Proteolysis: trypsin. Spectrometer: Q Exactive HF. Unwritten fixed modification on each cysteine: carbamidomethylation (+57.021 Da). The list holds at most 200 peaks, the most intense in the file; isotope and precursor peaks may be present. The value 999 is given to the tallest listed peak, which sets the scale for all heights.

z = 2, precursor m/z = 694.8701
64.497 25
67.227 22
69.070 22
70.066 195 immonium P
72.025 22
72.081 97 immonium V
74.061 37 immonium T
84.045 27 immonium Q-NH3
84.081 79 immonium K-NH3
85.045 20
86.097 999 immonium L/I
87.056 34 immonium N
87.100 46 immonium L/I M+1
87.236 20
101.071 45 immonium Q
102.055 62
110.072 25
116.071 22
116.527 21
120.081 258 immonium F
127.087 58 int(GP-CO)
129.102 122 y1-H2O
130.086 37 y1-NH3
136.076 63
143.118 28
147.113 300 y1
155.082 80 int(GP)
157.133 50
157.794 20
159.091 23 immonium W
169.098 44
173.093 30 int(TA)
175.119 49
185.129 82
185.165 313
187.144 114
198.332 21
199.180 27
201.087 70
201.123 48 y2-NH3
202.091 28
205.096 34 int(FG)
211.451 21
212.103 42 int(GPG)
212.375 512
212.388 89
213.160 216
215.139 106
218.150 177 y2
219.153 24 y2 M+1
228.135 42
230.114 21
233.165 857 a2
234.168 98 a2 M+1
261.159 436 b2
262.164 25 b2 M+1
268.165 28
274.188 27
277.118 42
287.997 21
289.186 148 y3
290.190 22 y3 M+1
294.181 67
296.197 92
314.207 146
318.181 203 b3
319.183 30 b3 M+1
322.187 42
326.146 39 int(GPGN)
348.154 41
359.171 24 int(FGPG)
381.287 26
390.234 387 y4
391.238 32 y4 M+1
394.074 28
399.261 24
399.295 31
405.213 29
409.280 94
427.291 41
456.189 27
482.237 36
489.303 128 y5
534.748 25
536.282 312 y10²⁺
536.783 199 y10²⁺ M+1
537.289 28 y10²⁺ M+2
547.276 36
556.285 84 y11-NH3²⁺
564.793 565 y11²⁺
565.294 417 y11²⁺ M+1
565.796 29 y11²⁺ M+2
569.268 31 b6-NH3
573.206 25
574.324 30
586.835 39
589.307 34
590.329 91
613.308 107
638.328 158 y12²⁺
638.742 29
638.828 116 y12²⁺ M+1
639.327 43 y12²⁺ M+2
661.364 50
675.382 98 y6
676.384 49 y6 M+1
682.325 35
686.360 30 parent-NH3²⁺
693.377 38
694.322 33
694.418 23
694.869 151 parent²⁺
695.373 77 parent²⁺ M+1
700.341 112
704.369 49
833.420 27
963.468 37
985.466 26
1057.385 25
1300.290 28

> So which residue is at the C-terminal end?
Lysine [K].

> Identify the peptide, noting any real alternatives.
IFGPGNQWVTAAK
Confidence in the match: 0.99
Looks chimeric with: IVTIMQNPAQFK, charge 2, m/z 695.38; its peaks: b2 213.160, y2 294.181, b3 314.207, b4 427.291, y5 590.329, y6 704.369, y8 963.468